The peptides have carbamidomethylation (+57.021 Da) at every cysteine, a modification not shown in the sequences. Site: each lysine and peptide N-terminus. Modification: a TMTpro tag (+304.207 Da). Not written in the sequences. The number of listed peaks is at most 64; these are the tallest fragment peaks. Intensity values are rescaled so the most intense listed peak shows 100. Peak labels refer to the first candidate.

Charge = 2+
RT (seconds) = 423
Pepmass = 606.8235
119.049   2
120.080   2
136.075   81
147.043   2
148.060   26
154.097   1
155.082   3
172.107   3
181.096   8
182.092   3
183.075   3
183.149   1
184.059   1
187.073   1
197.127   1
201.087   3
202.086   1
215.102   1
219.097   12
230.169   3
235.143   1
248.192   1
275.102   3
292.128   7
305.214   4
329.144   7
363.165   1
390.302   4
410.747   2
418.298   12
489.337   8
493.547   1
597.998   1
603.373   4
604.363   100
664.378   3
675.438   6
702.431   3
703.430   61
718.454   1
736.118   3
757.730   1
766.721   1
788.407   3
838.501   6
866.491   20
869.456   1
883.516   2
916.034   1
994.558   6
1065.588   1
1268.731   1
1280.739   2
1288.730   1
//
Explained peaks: 604.363 is b3; 136.075 is Imm-Y; 703.430 is b4; 148.060 is y1; 866.491 is b5; 418.298 is b1; 219.097 is y2; 489.337 is b2; 292.128 is YQ internal; 329.144 is y3-18; 675.438 is a4; 994.558 is b6; 838.501 is a5; 305.214 is tag ion; 390.302 is a1; 201.087 is y2-18; 363.165 is YQA internal; 215.102 is DV internal; 1065.588 is b7
Hits:
1. LADVYQAE (confidence 99%)
Formula: C48[13C]7H86N10[15N]2O18
Calculated monoisotopic mass: 1211.6359 Da
Intensity explained: 84%
Cleavages seen: 7 of 7
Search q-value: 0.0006
Source protein: Glial fibrillary acidic protein (GFAP, P14136)
Location: 112-119
Residues the ladder does not order: none

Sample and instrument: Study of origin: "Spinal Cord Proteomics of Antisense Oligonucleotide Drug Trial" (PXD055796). organism=Homo sapiens. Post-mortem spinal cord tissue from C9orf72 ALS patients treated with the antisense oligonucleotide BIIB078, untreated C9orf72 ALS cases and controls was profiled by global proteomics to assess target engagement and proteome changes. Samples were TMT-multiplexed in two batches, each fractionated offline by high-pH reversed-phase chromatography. Recorded for this sample: run type: fraction series; material: spinal cord tissue; extract: high-pH reversed-phase peptide fraction; fraction: 54. The peptides result from digestion with trypsin. Measured on Orbitrap Astral (HCD).